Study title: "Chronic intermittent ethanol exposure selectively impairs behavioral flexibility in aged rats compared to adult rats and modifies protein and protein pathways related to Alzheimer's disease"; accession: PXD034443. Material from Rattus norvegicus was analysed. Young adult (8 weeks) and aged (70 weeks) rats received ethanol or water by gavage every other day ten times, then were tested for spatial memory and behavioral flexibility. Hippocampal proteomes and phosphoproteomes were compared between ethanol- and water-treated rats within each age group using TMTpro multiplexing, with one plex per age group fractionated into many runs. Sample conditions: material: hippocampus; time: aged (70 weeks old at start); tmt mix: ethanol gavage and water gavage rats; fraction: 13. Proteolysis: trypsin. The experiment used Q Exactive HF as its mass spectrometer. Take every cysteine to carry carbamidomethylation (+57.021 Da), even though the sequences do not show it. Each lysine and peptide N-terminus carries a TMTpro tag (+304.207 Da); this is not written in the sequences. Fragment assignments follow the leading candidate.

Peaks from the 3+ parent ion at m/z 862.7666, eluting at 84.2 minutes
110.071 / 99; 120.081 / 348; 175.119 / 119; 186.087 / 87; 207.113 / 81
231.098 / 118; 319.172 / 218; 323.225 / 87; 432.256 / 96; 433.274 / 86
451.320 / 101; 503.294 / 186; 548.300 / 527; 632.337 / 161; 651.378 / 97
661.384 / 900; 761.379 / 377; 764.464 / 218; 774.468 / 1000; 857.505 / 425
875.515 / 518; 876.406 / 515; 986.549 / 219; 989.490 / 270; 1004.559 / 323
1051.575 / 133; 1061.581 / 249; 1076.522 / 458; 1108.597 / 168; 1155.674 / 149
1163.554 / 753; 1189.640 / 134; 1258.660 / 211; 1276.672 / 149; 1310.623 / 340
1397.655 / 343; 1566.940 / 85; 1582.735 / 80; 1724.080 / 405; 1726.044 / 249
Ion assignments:
175.119: y1
319.172: y3
432.256: y4
503.294: y5
632.337: y6
761.379: y7
876.406: y8
989.490: y9
1076.522: y10
1163.554: y11
1310.623: y12
1397.655: y13
1582.735: y15
433.274: b1
548.300: b2
661.384: b3
774.468: b4
875.515: b5
1004.559: b6
1061.581: b7
1189.640: b8
1276.672: b9
857.505: b5-H2O
986.549: b6-H2O
1258.660: b9-H2O
186.087: internal-GQ
231.098: internal-TE
120.081: immonium F
Rank 1: QDLLTEGQSFSSLDEEALGSR
Confidence: 99%
Modifications: only the fixed ones; Bond coverage: 19 of 20; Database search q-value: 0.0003; Protein match: Phosphatidylinositol 4-phosphate 5-kinase type-1 beta (Pip5k1b, Q5CZZ9); Position in protein: 437-457; Organism: Rattus norvegicus; Neutral mass: 2585.278 Da; Stretches of unproven order: G19-S20